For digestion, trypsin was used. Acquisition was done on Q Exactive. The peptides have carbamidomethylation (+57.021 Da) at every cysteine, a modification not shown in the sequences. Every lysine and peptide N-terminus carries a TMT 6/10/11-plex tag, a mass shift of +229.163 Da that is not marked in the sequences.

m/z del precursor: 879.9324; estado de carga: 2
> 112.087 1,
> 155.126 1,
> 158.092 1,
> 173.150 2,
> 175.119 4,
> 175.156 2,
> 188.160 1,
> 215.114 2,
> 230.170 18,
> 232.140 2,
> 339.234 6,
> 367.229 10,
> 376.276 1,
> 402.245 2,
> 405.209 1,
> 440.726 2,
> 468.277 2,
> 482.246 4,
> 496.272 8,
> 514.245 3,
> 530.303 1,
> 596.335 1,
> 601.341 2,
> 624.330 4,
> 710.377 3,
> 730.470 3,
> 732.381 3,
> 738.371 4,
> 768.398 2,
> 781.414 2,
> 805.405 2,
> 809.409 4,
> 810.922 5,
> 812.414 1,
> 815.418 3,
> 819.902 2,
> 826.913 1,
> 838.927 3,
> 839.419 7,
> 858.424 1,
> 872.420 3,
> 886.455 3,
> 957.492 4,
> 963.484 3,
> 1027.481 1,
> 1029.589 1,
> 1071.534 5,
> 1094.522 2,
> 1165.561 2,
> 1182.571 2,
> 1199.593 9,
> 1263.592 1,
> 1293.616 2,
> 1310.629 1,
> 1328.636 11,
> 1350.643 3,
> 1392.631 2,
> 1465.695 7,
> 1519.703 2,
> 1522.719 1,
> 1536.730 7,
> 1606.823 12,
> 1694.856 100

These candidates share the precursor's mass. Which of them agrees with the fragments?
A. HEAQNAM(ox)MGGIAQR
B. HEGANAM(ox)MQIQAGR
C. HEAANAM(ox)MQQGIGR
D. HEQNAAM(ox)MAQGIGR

D fits best. b and y ions matched in the spectrum: 10 for A, 10 for B, 8 for C and 15 for D.

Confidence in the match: very strong, 99%
Explained peaks:
ion	m/z
cleaved tag	230.170
y13-CH4SO	1328.636
b1	367.229
y12-CH4SO	1199.593
b2	496.272
a1	339.234
y11-CH4SO	1071.534
b3	624.330
b4	738.371
y1	175.119
b5	809.409
y10-CH4SO	957.492
b7++	514.245
y9-CH4SO	886.455
y8-CH4SO	815.418
b11-CH4SO	1350.643
a4	710.377
b7-CH4SO	963.484
y7	732.381
y6	601.341
y4	402.245
b8-CH4SO	1094.522
b9-CH4SO	1165.561
y2	232.140
a2	468.277
a5	781.414
y2-NH3	215.114
y13	1392.631
b10-CH4SO	1293.616
y1-NH3	158.092
b7	1027.481
immonium R-NH3	112.087
y5	530.303
a3	596.335
y12	1263.592